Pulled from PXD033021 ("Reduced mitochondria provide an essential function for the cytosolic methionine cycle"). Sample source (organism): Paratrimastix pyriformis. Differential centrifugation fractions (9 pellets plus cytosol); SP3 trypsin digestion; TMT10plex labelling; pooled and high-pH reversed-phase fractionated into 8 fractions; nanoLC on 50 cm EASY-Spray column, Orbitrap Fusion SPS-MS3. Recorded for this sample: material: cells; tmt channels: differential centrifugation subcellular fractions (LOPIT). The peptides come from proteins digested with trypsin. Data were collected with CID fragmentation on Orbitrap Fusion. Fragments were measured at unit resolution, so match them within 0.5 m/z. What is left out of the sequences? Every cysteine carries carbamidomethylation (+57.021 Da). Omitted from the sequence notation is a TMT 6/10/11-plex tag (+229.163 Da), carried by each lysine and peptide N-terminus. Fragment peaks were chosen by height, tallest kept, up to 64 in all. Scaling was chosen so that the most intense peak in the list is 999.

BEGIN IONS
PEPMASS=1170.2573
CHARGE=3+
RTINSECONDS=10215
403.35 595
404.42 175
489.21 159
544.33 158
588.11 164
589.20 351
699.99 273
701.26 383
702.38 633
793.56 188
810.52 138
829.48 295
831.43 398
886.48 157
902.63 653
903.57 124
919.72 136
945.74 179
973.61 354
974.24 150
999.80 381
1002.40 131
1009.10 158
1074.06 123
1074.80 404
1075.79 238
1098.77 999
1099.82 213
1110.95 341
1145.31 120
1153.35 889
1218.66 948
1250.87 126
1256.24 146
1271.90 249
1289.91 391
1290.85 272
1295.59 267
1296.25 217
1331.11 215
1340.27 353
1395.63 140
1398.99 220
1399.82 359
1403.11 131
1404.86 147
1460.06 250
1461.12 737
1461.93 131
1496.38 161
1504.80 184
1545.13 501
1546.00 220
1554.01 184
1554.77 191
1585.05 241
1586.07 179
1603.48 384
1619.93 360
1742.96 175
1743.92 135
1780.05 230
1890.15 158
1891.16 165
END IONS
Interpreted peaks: y3 at 403.35, y5 at 589.20, y6 at 702.38, y7 at 831.43, y8 at 902.63, y9 at 973.61, y10 at 1074.80, y12 at 1289.91, y13 at 1403.11, y14 at 1460.06, y15 at 1619.93, y15(2+) at 810.52, y17(2+) at 919.72, b3 at 489.21, b7 at 829.48, b8 at 886.48, b9 at 999.80, b10 at 1098.77, b13 at 1398.99, b13(2+) at 699.99, b14 at 1585.05, b16 at 1742.96, b17 at 1890.15, b17(2+) at 945.74, b20(2+) at 1110.95, b27(2+) at 1461.12, b29(2+) at 1554.01, b30(2+) at 1603.48, y12-H2O at 1271.90, b29-H2O(2+) at 1545.13, y3 13C at 404.42, y8 13C at 903.57, y10 13C at 1075.79, b10 13C at 1099.82, y12 13C at 1290.85, b14 13C at 1586.07, b16 13C at 1743.92, b17 13C at 1891.16
Leading candidate: GSDVIGAGLVANDWSAFCGLNTTAAELSVVER
Estimated confidence: 99%
PTMs: only the fixed ones; Mass error: -0.2 ppm; Bond coverage: 21 of 31; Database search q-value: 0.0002; Source protein: Eukaryotic translation initiation factor 6 (EIF6, A0ABQ8UQ46); Residues: 188-219; Taxon: Paratrimastix pyriformis; Measured neutral mass: 3507.750 Da; Stretches of unproven order: G1-D3, V4-A7, A11-D13, N21-T22, S28-V29, E31-R32